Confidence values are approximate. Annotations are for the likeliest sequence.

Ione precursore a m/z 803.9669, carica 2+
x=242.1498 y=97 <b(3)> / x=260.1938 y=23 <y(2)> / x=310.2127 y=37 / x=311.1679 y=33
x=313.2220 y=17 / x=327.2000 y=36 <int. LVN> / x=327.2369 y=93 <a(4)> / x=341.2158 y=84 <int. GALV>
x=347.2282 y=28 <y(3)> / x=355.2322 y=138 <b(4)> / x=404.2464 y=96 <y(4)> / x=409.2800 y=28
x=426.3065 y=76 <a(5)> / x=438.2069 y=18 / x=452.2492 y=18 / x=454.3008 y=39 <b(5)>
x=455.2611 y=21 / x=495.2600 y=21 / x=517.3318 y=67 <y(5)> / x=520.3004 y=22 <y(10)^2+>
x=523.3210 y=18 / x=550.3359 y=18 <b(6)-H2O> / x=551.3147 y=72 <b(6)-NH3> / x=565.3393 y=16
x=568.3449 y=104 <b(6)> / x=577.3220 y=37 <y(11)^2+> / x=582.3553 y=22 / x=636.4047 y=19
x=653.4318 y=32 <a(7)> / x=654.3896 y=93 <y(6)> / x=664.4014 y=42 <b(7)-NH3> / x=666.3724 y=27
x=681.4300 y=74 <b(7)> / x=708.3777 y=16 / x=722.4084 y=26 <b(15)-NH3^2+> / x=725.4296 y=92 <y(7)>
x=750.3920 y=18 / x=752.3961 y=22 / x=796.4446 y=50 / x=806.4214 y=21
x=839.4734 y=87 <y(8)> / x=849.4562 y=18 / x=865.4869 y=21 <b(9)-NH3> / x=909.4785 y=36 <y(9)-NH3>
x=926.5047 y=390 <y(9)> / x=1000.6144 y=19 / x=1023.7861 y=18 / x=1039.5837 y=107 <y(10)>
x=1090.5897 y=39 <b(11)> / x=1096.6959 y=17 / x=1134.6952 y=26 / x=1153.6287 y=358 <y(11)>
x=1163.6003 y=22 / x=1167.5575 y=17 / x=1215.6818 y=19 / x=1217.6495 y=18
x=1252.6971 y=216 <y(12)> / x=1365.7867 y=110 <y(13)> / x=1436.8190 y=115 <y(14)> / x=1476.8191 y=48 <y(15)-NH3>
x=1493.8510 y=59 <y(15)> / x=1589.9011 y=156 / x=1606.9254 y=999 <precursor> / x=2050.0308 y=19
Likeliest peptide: LGALVNLSNAHLGSIK
Estimated confidence: confident
Competing matches: none
Calculated mass: 1605.9202 Da
Precursor mass error: -0.6 ppm
Bond coverage: 14 of 15
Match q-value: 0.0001
Species: Mus musculus
Observed mass: 1605.919 Da
Order not shown by the fragments: I15-K16

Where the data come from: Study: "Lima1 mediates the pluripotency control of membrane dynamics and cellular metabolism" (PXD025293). Species: Mus musculus. Recorded for this sample: treatment: proximity-dependent biotinylation of Lima1 interactors; extract: anti-biotin antibody enrichment of biotinylated peptides. Digestion enzyme: trypsin. The instrument used was timsTOF Pro. Where isotope peaks gave a fragment's charge, it was converted to its singly charged m/z.